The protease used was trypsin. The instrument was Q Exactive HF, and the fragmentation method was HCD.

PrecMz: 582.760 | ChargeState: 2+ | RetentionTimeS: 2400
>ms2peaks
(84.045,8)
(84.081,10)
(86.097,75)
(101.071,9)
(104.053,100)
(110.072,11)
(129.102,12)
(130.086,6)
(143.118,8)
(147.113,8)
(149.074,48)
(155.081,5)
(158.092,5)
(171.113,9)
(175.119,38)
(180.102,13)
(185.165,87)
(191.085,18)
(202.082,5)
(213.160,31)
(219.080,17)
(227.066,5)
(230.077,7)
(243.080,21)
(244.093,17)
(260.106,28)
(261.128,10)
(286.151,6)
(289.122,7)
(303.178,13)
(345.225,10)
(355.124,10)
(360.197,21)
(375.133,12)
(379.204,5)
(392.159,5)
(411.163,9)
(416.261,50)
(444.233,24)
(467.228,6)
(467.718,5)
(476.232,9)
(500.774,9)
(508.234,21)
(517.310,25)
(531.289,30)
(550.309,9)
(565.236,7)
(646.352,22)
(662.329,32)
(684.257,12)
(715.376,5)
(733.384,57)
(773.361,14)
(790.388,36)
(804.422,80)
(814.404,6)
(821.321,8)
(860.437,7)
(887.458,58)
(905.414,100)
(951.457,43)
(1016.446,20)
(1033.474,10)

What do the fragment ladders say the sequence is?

In neutral form, the 2+ precursor at m/z 582.760 has a mass of 1163.505 Da.

Starting from water plus a proton (19.018), the y series reads from the C-terminus:
y1 175.119: +156.101 = R
y2 303.178: +128.059 = Q
y3 416.261: +113.083 = L/I
y4 531.289: +115.028 = D
y5 662.329: +131.040 = M
y6 790.388: +128.059 = Q
y7 905.414: +115.026 = D
y8 1033.474: +128.060 = Q
End of the y ladder to MH+: 131.04 = M

b series, reading in from the N-terminus, initial value a proton (1.007):
b2 260.106: +259.099 = a gap that could be C(+57.02) + V, or M + Q
b3 375.133: +115.027 = D

This spectrum was matched to MQDQMDLQR, which has a computed mass of 1163.506 Da. Telling L from I takes more than these masses.

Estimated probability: 0.99
Peak annotations:
- y1, 175.119
- y2, 303.178
- y3, 416.261
- y4, 531.289
- y5, 662.329
- y6, 790.388
- y7, 905.414
- y8, 1033.474
- b2, 260.106
- b3, 375.133
- y1-NH3, 158.092
- y2-NH3, 286.151
- y6-NH3, 773.361
- y8-NH3, 1016.446
- y8-H2O++, 508.234
- b2-NH3, 243.080
- internal-QD, 244.093
- Q-NH3 immonium, 84.045
- L/I immonium, 86.097
- Q immonium, 101.071
- M immonium, 104.053
Probably co-isolated: VIM(ox)ASETAGIR (2+, m/z 582.31): b2 213.160, y3 345.225, b3 360.197, y5 517.310, y6 646.352, y7 733.384, y8 804.422, y9 951.457